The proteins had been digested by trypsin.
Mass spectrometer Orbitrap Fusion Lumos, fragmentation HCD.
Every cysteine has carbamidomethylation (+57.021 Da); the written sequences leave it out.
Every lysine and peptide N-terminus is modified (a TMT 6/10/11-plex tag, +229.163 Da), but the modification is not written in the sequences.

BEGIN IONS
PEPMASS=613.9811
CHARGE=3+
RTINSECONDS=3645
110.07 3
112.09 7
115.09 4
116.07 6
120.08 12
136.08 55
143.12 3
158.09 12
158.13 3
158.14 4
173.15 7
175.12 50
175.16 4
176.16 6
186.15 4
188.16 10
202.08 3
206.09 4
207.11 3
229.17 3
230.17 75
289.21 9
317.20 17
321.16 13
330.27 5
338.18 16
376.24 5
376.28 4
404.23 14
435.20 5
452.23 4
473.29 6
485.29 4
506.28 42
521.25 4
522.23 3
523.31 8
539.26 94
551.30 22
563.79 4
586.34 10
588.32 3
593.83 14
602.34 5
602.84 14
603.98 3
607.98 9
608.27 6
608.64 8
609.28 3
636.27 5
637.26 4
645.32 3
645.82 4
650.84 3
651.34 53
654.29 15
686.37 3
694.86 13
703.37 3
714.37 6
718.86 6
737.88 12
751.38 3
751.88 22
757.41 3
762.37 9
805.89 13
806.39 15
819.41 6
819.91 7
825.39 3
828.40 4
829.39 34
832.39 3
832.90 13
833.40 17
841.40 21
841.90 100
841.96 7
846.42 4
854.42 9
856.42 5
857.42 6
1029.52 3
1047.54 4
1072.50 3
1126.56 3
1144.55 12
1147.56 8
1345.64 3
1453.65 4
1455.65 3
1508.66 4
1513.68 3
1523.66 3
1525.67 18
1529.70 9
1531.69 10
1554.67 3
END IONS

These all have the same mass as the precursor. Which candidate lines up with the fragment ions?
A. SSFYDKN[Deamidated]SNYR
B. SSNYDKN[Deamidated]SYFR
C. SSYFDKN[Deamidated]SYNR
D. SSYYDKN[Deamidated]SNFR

A, which is SSFYDKN[Deamidated]SNYR.

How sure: 99%
Ion assignments: 112.09 immonium R-NH3, 120.08 immonium F, 136.08 immonium Y, 158.09 y1-NH3, 175.12 y1, 202.08 internal SN, 230.17 cleaved tag, 289.21 a1, 317.20 b1, 321.16 y2-NH3, 338.18 y2, 376.24 a2, 404.23 b2, 435.20 y3-NH3, 452.23 y3, 473.29 internal DK, 506.28 y6²⁺, 521.25 y4-H2O, 522.23 y4-NH3, 523.31 a3, 539.26 y4, 551.30 b3, 563.79 y7²⁺, 588.32 internal DKN[Deamidated], 593.83 b6²⁺, 607.98 precursor-H2O³⁺, 636.27 y5-H2O, 637.26 y5-NH3, 645.32 y8²⁺, 645.82 y8²⁺ M+1, 651.34 b7²⁺, 654.29 y5, 686.37 a4, 694.86 b8²⁺, 714.37 b4, 718.86 y9²⁺, 751.38 internal YDKN[Deamidated], 751.88 b9²⁺, 762.37 y10²⁺, 829.39 b5, 1126.56 y7